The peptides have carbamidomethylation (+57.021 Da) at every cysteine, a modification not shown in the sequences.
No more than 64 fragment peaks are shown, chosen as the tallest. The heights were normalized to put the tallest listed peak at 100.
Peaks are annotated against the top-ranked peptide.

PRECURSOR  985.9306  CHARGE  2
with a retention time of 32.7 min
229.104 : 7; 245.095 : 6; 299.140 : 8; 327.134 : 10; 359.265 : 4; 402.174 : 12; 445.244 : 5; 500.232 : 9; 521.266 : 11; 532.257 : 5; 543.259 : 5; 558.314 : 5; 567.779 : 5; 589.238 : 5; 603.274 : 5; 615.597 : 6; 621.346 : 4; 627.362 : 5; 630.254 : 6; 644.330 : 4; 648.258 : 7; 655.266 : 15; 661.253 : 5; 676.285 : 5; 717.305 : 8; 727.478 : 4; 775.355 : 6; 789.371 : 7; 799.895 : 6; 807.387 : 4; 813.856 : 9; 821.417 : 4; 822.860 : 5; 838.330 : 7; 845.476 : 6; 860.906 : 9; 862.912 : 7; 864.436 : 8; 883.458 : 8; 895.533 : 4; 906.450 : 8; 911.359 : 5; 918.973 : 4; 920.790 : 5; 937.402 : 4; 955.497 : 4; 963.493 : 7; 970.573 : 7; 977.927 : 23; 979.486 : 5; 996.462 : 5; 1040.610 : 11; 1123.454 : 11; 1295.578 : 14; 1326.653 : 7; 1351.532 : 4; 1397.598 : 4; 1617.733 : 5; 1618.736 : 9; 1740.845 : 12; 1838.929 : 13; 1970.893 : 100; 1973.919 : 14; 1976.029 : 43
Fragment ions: 521.266 = y5 | 1295.578 = y11 | 822.860 = y14 2+ | 327.134 = b2 | 589.238 = b4 | 1351.532 = b10 | 813.856 = y14-H2O 2+ | 299.140 = a2
Hits:
* YYFDSPYWDNVSTDAK (90%)
PTMs: none
Molecular formula: C92H119N19O30
Monoisotopic mass: 1969.8370 Da
Mass error: +4.9 ppm
Cleavages seen: 5 of 15
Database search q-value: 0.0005
Measured neutral mass: 1969.847 Da
Order not shown by the fragments: F3-D4, P6-N10, S12-K16

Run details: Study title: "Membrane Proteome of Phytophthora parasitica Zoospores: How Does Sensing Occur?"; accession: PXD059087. Organism(s): Phytophthora nicotianae. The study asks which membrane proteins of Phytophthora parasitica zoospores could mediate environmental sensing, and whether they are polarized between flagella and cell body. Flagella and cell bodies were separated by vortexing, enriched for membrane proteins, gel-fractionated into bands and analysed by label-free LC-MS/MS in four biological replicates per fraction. Experimental condition: material: zoospore flagella membrane fraction; time: zoospore stage; medium: V8 liquid medium, then 2% water agar for 7 days, zoospores released in water; extract: membrane-enriched (Mem-PER), SDS-PAGE gel band in-gel tryptic digest. The proteins were cleaved with trypsin. The mass spectrometer used for acquisition was timsTOF Pro.